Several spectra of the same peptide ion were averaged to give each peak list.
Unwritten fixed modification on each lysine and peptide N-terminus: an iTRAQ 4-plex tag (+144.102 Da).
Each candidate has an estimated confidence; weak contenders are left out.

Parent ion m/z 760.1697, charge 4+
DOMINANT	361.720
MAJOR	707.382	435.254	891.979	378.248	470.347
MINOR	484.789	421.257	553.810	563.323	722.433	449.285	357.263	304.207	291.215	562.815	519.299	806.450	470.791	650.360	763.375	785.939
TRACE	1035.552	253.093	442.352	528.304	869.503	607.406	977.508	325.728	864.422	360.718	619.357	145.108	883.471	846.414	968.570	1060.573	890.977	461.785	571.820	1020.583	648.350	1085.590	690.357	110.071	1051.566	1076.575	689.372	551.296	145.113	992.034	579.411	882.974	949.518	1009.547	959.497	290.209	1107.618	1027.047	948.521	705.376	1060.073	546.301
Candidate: VLIHDFVSSLPDKYDTLVGSNASK (99%)
Modifications: only the fixed ones | Elemental formula: C129[13C]9H221N32[15N]3O41 | Calculated mass: 3036.6497 Da | Matched intensity: 85% | Organism: Plasmodium falciparum
Fragment matches: 291.215 is y1 | 378.248 is y2 | 449.285 is y3 | 563.323 is y4 | 650.360 is y5 | 707.382 is y6 | 806.450 is y7 | 1020.583 is y9 | 785.939 is y12²⁺ | 891.979 is y14²⁺ | 948.521 is y15²⁺ | 992.034 is y16²⁺ | 1035.552 is y17²⁺ | 357.263 is b2 | 470.347 is b3 | 607.406 is b4 | 304.207 is b4²⁺ | 722.433 is b5 | 361.720 is b5²⁺ | 869.503 is b6 | 435.254 is b6²⁺ | 968.570 is b7 | 484.789 is b7²⁺ | 528.304 is b8²⁺ | 571.820 is b9²⁺ | 1009.547 is b15²⁺ | 1060.073 is b16²⁺ | 546.301 is y4-NH3 | 689.372 is y6-H2O | 690.357 is y6-NH3 | 882.974 is y14-H2O²⁺ | 883.471 is y14-NH3²⁺ | 1027.047 is y17-NH3²⁺ | 1076.575 is y18-NH3²⁺ | 519.299 is b8-H2O²⁺ | 562.815 is b9-H2O²⁺ | 619.357 is b10-H2O²⁺ | 1051.566 is b16-NH3²⁺ | 1107.618 is b17-H2O²⁺ | 442.352 is a3 | 579.411 is a4 | 253.093 is internal HD | 551.296 is internal DKY | 648.350 is internal PDKY | 763.375 is internal PDKYD | 864.422 is internal PDKYDT | 110.071 is immonium H | 145.108 is tag ion | 1060.573 is b16²⁺ 13C

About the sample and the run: Source organism: Plasmodium falciparum. Acquired with HCD fragmentation.